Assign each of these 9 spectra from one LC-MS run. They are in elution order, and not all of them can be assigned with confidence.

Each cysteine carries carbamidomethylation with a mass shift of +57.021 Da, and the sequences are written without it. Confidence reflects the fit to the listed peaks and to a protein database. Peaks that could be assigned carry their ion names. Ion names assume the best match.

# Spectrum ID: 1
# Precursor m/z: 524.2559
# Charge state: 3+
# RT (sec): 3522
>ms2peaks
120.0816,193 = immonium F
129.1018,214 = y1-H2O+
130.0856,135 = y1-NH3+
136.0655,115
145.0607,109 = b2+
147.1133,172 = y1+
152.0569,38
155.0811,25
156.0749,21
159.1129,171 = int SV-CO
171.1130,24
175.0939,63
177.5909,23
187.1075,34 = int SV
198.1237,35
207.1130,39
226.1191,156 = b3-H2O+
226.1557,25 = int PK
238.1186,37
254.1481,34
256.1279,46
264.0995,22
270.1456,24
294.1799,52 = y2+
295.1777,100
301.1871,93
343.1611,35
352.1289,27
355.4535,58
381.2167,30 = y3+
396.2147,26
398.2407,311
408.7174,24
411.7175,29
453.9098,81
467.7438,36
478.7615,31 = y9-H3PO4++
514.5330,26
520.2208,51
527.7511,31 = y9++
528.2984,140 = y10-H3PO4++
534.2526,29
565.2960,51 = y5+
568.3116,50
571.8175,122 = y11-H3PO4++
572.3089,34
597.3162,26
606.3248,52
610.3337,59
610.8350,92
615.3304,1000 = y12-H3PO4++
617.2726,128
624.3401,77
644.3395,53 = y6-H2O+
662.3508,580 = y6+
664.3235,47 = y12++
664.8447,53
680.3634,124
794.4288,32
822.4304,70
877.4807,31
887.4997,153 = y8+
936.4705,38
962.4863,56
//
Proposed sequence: GSVSSVS[Phospho]PKPPSSFK
Estimated probability: 99%
Close rivals: -
Formula: C66H108N17O25P
Calculated monoisotopic mass: 1569.7440 Da
Observed mass: 1569.746 Da

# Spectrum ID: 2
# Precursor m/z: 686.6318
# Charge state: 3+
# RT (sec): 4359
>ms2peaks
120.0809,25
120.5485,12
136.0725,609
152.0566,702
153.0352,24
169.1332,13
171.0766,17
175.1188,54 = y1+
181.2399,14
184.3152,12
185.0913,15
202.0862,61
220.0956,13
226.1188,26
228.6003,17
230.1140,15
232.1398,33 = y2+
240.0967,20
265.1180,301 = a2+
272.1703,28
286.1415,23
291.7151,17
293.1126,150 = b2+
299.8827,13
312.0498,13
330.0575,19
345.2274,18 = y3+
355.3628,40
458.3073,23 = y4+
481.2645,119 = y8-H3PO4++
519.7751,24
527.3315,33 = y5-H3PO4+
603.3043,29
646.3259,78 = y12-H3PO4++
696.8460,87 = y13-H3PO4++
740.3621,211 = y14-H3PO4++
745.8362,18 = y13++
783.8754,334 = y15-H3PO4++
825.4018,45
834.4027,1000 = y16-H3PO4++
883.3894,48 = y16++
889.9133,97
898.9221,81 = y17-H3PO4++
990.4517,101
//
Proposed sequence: YETSSTSAGDRYDS[Phospho]LLGR
Estimated probability: 95%
Close rivals: -
Formula: C82H129N24O36P
Calculated monoisotopic mass: 2056.8739 Da
Observed mass: 2056.874 Da

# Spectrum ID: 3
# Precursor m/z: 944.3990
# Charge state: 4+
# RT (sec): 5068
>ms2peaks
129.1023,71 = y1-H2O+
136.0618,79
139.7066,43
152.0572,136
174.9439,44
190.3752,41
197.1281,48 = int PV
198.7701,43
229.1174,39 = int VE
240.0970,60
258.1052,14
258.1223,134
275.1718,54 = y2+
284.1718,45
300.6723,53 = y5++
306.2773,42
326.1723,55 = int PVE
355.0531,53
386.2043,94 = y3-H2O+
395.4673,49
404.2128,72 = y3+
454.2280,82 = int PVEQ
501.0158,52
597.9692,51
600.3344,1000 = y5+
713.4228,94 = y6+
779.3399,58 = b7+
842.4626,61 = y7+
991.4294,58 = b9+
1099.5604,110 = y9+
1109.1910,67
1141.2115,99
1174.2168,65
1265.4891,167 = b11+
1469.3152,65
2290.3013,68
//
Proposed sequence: NGFPHPEPDCNPSEAASEESNS[Phospho]EIEQEIPVEQK
Estimated probability: 25%
Close rivals: NGFPHPEPDCNPS[Phospho]EAASEESNSEIEQEIPVEQK (prob. 20%); NGFPHPEPDCNPSEAAS[Phospho]EESNSEIEQEIPVEQK (prob. 20%); NGFPHPEPDCNPSEAASEES[Phospho]NSEIEQEIPVEQK (prob. 20%)
Observed mass: 3773.567 Da

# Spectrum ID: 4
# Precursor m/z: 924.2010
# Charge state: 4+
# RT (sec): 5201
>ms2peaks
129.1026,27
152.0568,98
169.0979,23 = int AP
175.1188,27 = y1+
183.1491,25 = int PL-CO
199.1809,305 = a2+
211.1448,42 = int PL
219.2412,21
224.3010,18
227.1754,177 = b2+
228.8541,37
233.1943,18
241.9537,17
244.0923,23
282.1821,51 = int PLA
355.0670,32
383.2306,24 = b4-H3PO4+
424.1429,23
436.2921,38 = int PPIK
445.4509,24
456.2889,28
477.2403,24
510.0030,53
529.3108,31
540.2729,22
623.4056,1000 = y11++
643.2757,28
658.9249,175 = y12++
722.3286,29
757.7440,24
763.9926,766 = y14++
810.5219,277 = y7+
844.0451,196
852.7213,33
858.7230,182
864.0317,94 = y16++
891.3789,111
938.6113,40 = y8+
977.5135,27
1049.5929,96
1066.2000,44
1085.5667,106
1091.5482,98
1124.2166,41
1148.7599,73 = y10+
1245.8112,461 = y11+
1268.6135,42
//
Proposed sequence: ILSS[Phospho]MGNDDKSSIAGS[Phospho]EDAEPLAPPIKPIKPVTR
Estimated probability: 10%
Close rivals: ILS[Phospho]SMGNDDKSSIAGS[Phospho]EDAEPLAPPIKPIKPVTR (prob. 10%); ILSSMGNDDKSS[Phospho]IAGS[Phospho]EDAEPLAPPIKPIKPVTR (prob. 10%); ILSSMGNDDKS[Phospho]SIAGS[Phospho]EDAEPLAPPIKPIKPVTR (prob. 10%)
Observed mass: 3692.775 Da

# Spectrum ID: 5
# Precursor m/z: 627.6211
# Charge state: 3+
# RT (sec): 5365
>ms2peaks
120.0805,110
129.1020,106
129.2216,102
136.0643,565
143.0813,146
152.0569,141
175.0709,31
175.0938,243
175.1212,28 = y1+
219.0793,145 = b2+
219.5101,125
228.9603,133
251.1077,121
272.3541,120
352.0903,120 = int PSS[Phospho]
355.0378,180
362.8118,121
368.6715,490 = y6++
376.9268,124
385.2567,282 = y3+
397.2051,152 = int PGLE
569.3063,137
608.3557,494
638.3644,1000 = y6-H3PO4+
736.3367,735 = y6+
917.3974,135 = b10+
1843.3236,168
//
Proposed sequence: SMGTGDTPGLEVPSS[Phospho]PLR
Estimated probability: 75%
Close rivals: SMGTGDTPGLEVPS[Phospho]SPLR (prob. 15%)
Observed mass: 1879.841 Da

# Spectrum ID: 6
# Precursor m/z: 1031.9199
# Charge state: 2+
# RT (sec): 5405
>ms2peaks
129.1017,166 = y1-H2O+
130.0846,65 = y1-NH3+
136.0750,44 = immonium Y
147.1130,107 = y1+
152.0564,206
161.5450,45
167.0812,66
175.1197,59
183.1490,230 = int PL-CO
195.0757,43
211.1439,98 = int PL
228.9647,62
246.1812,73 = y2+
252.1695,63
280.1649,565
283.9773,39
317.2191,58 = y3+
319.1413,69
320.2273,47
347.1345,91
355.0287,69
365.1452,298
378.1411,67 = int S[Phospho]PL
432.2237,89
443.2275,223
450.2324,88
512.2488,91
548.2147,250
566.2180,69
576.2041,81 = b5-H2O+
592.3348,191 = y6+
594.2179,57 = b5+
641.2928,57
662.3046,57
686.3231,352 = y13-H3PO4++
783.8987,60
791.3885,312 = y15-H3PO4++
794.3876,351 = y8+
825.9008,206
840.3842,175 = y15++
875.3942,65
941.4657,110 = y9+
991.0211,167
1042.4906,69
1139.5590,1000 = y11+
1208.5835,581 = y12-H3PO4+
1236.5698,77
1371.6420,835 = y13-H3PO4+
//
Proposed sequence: ESS[Phospho]PLYS[Phospho]PTFSDSTSAVK
Estimated probability: 75%
Close rivals: ES[Phospho]SPLYS[Phospho]PTFSDSTSAVK (prob. 20%)
Observed mass: 2061.825 Da

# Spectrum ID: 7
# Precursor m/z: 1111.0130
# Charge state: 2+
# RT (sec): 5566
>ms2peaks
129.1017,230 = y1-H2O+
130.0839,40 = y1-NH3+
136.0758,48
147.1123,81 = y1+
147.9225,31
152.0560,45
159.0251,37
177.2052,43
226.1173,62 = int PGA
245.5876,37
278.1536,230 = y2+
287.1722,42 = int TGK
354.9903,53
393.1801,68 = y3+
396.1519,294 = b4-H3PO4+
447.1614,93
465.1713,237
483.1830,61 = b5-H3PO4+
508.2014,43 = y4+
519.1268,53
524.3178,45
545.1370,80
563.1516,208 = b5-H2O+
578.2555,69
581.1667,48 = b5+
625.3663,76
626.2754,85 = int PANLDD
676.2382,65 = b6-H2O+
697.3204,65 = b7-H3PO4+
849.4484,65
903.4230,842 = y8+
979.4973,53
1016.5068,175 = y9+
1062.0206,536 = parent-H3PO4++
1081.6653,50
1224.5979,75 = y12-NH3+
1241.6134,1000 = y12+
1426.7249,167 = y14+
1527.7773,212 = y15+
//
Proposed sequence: [Gln->pyro-Glu]-QNS[Phospho]TSLTGKPGALPANLDDMK
Estimated probability: 40%
Close rivals: [Gln->pyro-Glu]-QNSTS[Phospho]LTGKPGALPANLDDMK (prob. 30%); [Gln->pyro-Glu]-QNST[Phospho]SLTGKPGALPANLDDMK (prob. 25%)
Observed mass: 2220.011 Da

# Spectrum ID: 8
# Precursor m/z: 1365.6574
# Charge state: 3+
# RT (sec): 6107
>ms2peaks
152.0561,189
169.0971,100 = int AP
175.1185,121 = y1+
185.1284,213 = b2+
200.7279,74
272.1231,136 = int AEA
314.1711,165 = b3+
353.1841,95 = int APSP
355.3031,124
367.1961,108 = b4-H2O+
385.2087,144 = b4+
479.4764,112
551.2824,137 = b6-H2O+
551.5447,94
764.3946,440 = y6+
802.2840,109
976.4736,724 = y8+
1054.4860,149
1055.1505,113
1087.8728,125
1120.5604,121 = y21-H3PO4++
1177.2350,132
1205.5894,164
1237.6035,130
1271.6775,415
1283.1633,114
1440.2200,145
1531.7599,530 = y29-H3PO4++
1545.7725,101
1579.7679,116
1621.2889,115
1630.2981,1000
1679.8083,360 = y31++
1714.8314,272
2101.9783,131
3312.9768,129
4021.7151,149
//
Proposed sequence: LAEAPSPAPTPSPTPVEDLGPQTSTSPGRLS[Phospho]PDFAEELR
Estimated probability: 45%
Close rivals: LAEAPSPAPTPSPTPVEDLGPQTSTS[Phospho]PGRLSPDFAEELR (prob. 25%); LAEAPSPAPTPSPTPVEDLGPQTS[Phospho]TSPGRLSPDFAEELR (prob. 5%)
Observed mass: 4093.950 Da

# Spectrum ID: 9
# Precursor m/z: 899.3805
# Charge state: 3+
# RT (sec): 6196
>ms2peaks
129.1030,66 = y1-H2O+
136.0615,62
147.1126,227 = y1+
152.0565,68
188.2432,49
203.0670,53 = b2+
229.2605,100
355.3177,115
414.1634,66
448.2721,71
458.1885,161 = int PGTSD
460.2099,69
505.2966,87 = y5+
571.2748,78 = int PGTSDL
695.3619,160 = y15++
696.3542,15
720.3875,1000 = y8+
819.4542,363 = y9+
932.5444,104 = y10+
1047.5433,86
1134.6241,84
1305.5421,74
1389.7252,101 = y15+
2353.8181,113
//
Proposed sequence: SDDGLS[Phospho]TASS[Phospho]PEPGTSDLVGSASSALK
Estimated probability: 30%
Close rivals: SDDGLSTAS[Phospho]S[Phospho]PEPGTSDLVGSASSALK (prob. 25%); SDDGLST[Phospho]ASS[Phospho]PEPGTSDLVGSASSALK (prob. 15%); SDDGLS[Phospho]TAS[Phospho]SPEPGTSDLVGSASSALK (prob. 5%)
Observed mass: 2695.120 Da

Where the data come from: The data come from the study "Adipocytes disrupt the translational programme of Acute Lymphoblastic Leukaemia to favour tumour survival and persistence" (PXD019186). This one is from Homo sapiens. The study asks how bone marrow adipocytes change the signalling of acute lymphoblastic leukaemia cells. Nalm-6 cells were co-cultured with 3T3-L1 adipocytes or pre-adipocytes for 24 or 72 h, then profiled by label-free phosphoproteomics. There were two biological replicates per condition, each injected twice. The sample: strain: Nalm-6; material: leukaemia cells isolated from co-culture; health: acute lymphoblastic leukaemia; medium: RPMI 1640 with 10% FBS; extract: phosphopeptides (TiO2 enrichment). Proteins were digested with trypsin. Which instrument? Q Exactive.